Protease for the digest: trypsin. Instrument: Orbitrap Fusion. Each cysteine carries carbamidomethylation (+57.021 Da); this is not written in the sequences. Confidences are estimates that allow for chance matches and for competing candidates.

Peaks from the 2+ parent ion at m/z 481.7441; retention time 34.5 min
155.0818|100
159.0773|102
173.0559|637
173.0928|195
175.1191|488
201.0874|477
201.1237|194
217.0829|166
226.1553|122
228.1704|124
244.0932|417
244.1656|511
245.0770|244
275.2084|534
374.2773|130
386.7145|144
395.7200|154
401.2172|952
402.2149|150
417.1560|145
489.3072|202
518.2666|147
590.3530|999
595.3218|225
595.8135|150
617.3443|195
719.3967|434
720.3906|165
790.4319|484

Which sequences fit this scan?
GDAETDVKK
Probability: 99%
Also possible: none

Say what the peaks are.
{"y2 +KK": 275.2084, "y3 +V": 374.2773, "y4 +D": 489.3072, "y5 +T": 590.3530, "y6 +E": 719.3967, "y7 +A": 790.4319, "y7^2+": 395.7200, "b2 +GD": 173.0559, "b3 +A": 244.0932, "y7-H2O^2+": 386.7145, "AE-CO internal": 173.0928, "AE internal": 201.0874, "TD internal": 217.0829, "VK internal": 228.1704}

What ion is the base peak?
The peak at m/z 590.3530 is the ion y5, which here means the last 5 residues (TDVKK), charge 1+.

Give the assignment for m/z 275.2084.
Ion y2 is the peak at m/z 275.2084: the last 2 residues (KK), charge 1+.

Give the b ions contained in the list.
b2 and b3.

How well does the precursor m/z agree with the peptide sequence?
Calculated m/z: 481.7431; error: +2.1 ppm.